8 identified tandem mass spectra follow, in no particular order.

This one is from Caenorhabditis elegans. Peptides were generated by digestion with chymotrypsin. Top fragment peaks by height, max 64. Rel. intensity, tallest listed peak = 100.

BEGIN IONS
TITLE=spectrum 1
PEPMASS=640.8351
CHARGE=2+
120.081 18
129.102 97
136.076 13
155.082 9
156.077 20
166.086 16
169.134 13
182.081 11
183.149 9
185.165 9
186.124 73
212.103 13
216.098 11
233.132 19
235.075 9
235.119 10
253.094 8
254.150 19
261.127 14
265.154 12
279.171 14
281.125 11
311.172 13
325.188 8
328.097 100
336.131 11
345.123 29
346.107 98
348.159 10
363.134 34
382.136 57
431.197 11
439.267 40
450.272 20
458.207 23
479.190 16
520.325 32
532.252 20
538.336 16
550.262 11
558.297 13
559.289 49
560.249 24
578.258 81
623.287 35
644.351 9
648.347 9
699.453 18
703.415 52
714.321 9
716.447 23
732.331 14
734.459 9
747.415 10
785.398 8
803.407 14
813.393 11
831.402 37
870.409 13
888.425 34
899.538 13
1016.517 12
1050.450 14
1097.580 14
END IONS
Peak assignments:
b5: 578.258
b3: 382.136
y7: 703.415
int(PGVGK): 439.267
b8: 831.402
b9: 888.425
b5-H2O: 560.249
y4: 450.272
int(VPG): 254.150
imm. F: 120.081
b4: 479.190
y1: 166.086
int(PGVGKV): 538.336
b11-H2O: 1097.580
b7: 732.331
a8: 803.407
b9-H2O: 870.409
b11++: 558.297
int(PGVG): 311.172
y9: 899.538
b10: 1016.517
y2: 265.154
b8-H2O: 813.393
a5: 550.262
b7-H2O: 714.321
Match: EDHPVPGVGKVF
Estimated probability: 0.99
Other possibilities: none in contention
Modified residues: none; Chemical formula: C59H89N15O17; Monoisotopic mass: 1279.6561 Da; Precursor mass error: -0.3 ppm; Observed mass: 1279.656 Da

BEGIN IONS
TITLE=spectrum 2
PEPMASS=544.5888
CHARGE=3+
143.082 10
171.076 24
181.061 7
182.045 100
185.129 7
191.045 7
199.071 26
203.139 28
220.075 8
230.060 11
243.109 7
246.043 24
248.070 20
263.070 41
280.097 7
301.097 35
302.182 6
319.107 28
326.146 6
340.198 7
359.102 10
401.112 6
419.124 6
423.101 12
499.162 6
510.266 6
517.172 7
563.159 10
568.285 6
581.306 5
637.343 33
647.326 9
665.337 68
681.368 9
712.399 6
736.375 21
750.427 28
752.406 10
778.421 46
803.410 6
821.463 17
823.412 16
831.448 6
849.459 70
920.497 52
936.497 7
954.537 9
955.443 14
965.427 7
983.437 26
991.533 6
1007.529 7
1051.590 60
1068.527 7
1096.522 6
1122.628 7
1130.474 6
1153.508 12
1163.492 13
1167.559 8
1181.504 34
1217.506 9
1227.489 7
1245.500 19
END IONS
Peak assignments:
y11: 1051.590
b2: 263.070
b12-CH4SO: 1181.504
y2: 203.139
b2-CH4SO: 199.071
b12: 1245.500
b3: 423.101
b5-H2O: 563.159
b3-CH4SO: 359.102
y10: 954.537
a12: 1217.506
b5-CH4SO: 517.172
y12: 1122.628
y2-H2O: 185.129
b12-H2O: 1227.489
y7: 712.399
Match: DM(ox)C(cam)SAPGGKTSHIAAL
Estimated probability: 0.99
Other possibilities: none in contention
Modified residues: oxidation on M2 and carbamidomethylation on C3; Chemical formula: C66H110N20O24S2; Monoisotopic mass: 1630.7443 Da; Precursor mass error: +0.1 ppm; Observed mass: 1630.745 Da

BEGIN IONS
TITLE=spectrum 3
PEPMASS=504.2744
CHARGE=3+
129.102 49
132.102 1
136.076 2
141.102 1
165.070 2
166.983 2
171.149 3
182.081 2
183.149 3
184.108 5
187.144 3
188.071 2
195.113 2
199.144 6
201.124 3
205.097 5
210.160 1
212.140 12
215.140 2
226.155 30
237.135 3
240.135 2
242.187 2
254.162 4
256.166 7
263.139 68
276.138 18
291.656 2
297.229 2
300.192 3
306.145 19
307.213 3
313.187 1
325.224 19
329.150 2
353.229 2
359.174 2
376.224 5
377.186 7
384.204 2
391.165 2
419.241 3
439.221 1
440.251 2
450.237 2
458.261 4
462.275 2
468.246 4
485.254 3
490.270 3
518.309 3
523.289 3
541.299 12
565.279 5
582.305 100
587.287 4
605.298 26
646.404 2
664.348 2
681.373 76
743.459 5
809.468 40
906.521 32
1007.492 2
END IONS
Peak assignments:
y4: 582.305
y5: 681.373
y6: 809.468
y7: 906.521
int(PK): 226.155
b5: 605.298
int(PKV): 325.224
b2: 276.138
b2-CH4SO: 212.140
b5-CH4SO: 541.299
b3: 377.186
y4-NH3: 565.279
b5-H2O: 587.287
int(PR): 254.162
int(KTLD): 458.261
b4: 490.270
y3: 485.254
int(TL-CO): 187.144
y1: 182.081
imm. Y: 136.076
int(DPKV): 440.251
int(TL): 215.140
b3-H2O: 359.174
int(VPR): 353.229
y5-NH3: 664.348
y2: 329.150
y4++: 291.656
a4: 462.275
b3-CH4SO: 313.187
Match: M(ox)KTLDPKVPRFY
Estimated probability: 0.99
Other possibilities: none in contention
Modified residues: oxidation on M1; Chemical formula: C70H111N17O18S; Monoisotopic mass: 1509.8014 Da; Precursor mass error: -0.0 ppm; Observed mass: 1509.801 Da

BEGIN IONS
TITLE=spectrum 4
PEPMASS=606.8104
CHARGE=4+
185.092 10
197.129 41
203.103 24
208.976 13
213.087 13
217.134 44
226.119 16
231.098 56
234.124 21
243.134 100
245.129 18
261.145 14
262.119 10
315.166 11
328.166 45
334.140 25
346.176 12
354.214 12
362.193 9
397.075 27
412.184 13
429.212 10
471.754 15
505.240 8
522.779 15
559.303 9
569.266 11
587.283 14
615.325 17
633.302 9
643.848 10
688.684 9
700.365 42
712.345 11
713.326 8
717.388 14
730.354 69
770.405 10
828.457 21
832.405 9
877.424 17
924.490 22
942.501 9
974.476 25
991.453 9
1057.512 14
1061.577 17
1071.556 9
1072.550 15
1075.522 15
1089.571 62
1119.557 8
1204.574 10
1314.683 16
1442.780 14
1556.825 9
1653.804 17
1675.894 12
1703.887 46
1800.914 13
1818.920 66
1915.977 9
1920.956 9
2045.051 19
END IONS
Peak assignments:
y2-H2O: 243.134
b17: 1818.920
b10: 1089.571
int(TE): 231.098
b16: 1703.887
int(PFT-H2O): 328.166
int(FP-CO): 217.134
b7: 700.365
int(TE-CO): 203.103
b9-H2O: 924.490
b8: 828.457
int(NF-CO): 234.124
b19-H2O: 2045.051
int(FP): 245.129
int(PGAKNF): 615.325
a10: 1061.577
b13: 1314.683
b2-H2O: 226.119
b9++: 471.754
b10-NH3: 1072.550
b14: 1442.780
b6: 587.283
y2: 261.145
b4-NH3: 412.184
b17-H2O: 1800.914
int(DP): 213.087
a16: 1675.894
int(PFT): 346.176
int(PGAK): 354.214
b3: 315.166
b6-H2O: 569.266
b4: 429.212
int(DP-CO): 185.092
int(NF): 262.119
b15-NH3++: 770.405
y3: 362.193
b9: 942.501
b15: 1556.825
b10-H2O: 1071.556
b18: 1915.977
int(KNFD): 505.240
Match: KDANGTIKNFPGAKNFDPFTEL
Estimated probability: 0.99
Other possibilities: none in contention
Modified residues: none; Chemical formula: C110H166N28O34; Monoisotopic mass: 2423.2121 Da; Precursor mass error: +0.2 ppm; Observed mass: 2423.212 Da

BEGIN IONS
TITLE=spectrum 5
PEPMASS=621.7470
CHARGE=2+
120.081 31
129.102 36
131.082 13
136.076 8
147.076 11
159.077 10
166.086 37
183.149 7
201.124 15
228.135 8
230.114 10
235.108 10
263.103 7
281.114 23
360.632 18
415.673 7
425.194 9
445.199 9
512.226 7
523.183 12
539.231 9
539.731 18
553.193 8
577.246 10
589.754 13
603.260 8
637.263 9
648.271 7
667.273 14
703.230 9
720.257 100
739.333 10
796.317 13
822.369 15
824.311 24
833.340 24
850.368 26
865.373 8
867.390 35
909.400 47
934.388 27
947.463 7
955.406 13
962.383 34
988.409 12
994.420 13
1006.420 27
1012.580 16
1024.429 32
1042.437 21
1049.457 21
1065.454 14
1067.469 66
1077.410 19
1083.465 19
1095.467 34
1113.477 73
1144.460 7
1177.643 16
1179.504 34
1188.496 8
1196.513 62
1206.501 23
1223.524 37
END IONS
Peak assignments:
b5: 720.257
y1: 166.086
b7: 962.383
imm. F: 120.081
a7: 934.388
b6: 833.340
y2: 281.114
b8: 1077.410
b5++: 360.632
b5-NH3: 703.230
b3: 445.199
y2-H2O: 263.103
Match: C(cam)RQC(cam)DLEDF
Estimated probability: 0.99
Other possibilities: none in contention
Modified residues: carbamidomethylation on C1 and carbamidomethylation on C4; Chemical formula: C49H75N15O19S2; Monoisotopic mass: 1241.4805 Da; Precursor mass error: -0.9 ppm; Observed mass: 1241.479 Da

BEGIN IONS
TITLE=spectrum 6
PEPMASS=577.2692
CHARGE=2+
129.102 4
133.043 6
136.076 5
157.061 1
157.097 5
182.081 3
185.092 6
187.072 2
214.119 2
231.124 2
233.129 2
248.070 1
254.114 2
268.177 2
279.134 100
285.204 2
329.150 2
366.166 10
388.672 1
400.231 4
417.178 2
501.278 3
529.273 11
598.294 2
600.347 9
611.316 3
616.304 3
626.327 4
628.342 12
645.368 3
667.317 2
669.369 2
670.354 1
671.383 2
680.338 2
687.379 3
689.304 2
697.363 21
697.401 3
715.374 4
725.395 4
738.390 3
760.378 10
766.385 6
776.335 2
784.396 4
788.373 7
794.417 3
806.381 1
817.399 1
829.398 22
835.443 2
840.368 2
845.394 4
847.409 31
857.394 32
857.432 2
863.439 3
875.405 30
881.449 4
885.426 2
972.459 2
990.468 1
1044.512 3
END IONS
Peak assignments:
y2: 279.134
b7-H2O: 857.394
a7: 847.409
b7: 875.405
b5: 628.342
b4: 529.273
a6: 760.378
y3: 366.166
a5: 600.347
b6: 788.373
int(SP): 185.092
imm. C(cam): 133.043
imm. Y: 136.076
int(SP-CO): 157.097
b3: 400.231
y1: 182.081
b5-NH3: 611.316
a4: 501.278
b2: 285.204
b2-NH3: 268.177
b8: 972.459
int(C(cam)S): 248.070
Match: KRDEVC(cam)SPY
Estimated probability: 0.99
Other possibilities: none in contention
Modified residues: carbamidomethylation on C6; Chemical formula: C48H76N14O17S; Monoisotopic mass: 1152.5234 Da; Precursor mass error: +0.4 ppm; Observed mass: 1152.524 Da

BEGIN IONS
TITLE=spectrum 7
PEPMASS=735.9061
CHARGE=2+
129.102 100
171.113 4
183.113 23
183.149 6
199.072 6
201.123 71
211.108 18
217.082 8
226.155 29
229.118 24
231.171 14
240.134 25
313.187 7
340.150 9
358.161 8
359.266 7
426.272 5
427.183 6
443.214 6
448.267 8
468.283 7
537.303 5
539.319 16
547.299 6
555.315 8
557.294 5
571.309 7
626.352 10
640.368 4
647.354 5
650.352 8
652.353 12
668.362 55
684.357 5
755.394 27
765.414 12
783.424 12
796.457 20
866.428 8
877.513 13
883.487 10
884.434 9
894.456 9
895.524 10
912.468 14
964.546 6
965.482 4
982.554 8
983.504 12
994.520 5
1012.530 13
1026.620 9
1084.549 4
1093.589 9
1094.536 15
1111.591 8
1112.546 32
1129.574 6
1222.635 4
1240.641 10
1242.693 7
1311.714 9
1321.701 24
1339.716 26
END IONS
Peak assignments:
a2: 201.123
int(PKIEAE): 668.362
b10: 1112.546
b12: 1339.716
b2: 229.118
b12-H2O: 1321.701
b2-H2O: 211.108
int(PKIEA): 539.319
b10-H2O: 1094.536
b8: 912.468
y2: 231.171
b7: 783.424
b9: 983.504
b7-H2O: 765.414
b11: 1240.641
b8-H2O: 894.456
y9: 1026.620
b3-H2O: 340.150
a12: 1311.714
b3: 358.161
int(PKIE): 468.283
y3: 359.266
int(SPK): 313.187
y11: 1242.693
b4-H2O: 427.183
int(IEAE): 443.214
int(SPKI): 426.272
a10: 1084.549
b11-H2O: 1222.635
Match: EVESPKIEAEKVL
Estimated probability: 0.99
Other possibilities: none in contention
Modified residues: none; Chemical formula: C65H111N15O23; Monoisotopic mass: 1469.7977 Da; Precursor mass error: -0.1 ppm; Observed mass: 1469.798 Da

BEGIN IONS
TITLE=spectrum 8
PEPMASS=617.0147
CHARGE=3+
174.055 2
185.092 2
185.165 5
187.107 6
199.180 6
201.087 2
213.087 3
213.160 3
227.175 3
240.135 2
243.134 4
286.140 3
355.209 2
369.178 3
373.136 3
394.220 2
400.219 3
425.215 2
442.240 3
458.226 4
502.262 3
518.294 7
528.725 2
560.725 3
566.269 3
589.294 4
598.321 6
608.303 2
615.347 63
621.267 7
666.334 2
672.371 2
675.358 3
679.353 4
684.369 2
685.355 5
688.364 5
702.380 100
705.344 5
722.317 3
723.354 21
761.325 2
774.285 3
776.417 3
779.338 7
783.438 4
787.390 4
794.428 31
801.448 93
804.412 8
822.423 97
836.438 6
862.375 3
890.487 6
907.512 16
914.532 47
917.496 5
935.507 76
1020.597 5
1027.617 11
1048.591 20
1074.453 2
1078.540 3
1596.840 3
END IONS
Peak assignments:
y6: 702.380
b8: 822.423
y7: 801.448
b9: 935.507
y5: 615.347
y8: 914.532
a8: 794.428
b7: 723.354
b10: 1048.591
a9: 907.512
y9: 1027.617
b8-H2O: 804.412
y4: 518.294
int(VS): 187.107
y5-NH3: 598.321
int(II-CO): 199.180
int(VI-CO): 185.165
b7-H2O: 705.344
b9-H2O: 917.496
a10: 1020.597
y6-NH3: 685.355
y2-H2O: 243.134
y7-H2O: 783.438
int(SPT): 286.140
int(II): 227.175
int(VI): 213.160
int(SPTR): 442.240
y3-NH3: 400.219
int(SP): 185.092
b2-NH3: 240.135
b6: 666.334
y6-H2O: 684.369
b3: 394.220
int(PTR): 355.209
Match: KQHNGTGVIIVSPTREL
Estimated probability: 0.99
Other possibilities: none in contention
Modified residues: none; Chemical formula: C80H137N25O25; Monoisotopic mass: 1848.0217 Da; Precursor mass error: +0.3 ppm; Observed mass: 1848.022 Da